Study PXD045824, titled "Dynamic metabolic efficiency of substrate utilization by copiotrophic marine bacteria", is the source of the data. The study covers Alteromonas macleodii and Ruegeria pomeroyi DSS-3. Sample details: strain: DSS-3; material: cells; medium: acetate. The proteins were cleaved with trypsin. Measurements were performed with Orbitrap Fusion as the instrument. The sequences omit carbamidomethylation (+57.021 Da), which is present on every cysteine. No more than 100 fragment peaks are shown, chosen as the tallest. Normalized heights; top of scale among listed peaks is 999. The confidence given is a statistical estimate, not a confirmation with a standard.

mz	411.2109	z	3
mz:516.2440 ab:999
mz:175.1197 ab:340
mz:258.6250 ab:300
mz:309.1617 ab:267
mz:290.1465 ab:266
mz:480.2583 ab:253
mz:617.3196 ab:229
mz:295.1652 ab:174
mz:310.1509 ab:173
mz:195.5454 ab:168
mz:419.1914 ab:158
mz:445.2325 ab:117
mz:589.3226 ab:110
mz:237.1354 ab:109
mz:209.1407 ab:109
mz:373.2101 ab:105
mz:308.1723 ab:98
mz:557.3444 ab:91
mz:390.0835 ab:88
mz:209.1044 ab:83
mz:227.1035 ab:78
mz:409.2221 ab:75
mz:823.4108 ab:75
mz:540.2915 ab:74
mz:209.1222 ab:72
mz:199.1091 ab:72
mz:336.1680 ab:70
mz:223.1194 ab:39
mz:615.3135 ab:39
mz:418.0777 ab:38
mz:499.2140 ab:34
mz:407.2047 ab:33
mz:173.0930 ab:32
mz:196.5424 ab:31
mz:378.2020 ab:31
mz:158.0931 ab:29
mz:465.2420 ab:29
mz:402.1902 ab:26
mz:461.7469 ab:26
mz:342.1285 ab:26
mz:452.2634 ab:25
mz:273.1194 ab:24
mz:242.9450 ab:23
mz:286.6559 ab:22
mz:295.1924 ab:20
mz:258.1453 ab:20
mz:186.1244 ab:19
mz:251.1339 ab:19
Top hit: TAHVAHVPEDR
Assignment confidence: 0.99
Also possible: -
PTMs: none | Error: +0.3 ppm | Cleavages seen: 9 of 10 | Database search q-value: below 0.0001 | From protein: Sugar ABC transporter, ATP-binding protein (SPO0378, Q5LXG3) | Location: 335-345 | Residues the ladder does not order: T1-A2
Interpreted peaks: 516.2440 = y4, 175.1197 = y1, 258.6250 = y4^2, 309.1617 = b6^2, 290.1465 = y2, 480.2583 = b5, 617.3196 = b6, 310.1509 = b3, 419.1914 = y3, 445.2325 = int. HVAH, 589.3226 = a6, 237.1354 = int. HV, 209.1407 = int. HV-28, 308.1723 = int. AHV, 209.1044 = int. AH, 227.1035 = int. PE, 409.2221 = b4, 823.4108 = y7, 199.1091 = int. PE-28, 615.3135 = y5, 499.2140 = y4-17, 173.0930 = b2, 158.0931 = y1-17, 461.7469 = y8^2, 342.1285 = int. PED, 452.2634 = a5, 273.1194 = y2-17